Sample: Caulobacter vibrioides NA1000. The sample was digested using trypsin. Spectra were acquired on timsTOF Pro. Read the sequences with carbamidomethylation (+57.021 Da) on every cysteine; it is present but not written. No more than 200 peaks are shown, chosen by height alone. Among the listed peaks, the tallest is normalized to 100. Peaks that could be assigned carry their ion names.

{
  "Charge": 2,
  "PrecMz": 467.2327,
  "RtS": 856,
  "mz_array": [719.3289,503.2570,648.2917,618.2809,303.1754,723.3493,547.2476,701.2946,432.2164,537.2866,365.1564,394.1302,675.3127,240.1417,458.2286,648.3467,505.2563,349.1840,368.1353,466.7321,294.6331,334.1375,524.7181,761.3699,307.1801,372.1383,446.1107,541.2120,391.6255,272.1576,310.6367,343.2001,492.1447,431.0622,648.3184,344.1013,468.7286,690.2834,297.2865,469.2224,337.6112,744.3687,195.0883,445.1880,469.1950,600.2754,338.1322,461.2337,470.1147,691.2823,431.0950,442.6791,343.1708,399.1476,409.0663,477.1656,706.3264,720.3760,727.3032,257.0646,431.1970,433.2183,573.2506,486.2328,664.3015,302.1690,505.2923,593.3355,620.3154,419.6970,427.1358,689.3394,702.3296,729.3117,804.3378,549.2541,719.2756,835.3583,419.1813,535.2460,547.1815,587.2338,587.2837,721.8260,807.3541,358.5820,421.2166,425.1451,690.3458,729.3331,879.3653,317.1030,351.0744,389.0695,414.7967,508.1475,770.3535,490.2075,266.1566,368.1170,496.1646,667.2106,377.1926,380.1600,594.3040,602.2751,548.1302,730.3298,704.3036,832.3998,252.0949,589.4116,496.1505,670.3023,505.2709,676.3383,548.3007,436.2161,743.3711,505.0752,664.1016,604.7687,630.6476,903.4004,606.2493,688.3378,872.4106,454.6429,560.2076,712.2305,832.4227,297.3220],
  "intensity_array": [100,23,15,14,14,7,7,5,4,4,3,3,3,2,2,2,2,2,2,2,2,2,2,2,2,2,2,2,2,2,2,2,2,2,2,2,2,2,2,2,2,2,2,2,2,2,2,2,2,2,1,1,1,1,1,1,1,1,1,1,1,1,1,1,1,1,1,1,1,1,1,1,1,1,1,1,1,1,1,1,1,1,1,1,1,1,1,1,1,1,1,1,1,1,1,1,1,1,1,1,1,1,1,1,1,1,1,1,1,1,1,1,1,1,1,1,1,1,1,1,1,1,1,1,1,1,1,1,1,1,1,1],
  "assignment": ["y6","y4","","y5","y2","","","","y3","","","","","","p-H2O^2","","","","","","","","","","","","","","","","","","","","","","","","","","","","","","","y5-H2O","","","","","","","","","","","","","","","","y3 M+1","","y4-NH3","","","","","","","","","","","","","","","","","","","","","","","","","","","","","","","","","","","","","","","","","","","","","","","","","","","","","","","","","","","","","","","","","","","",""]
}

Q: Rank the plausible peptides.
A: TITDAEQR (confidence 0.99)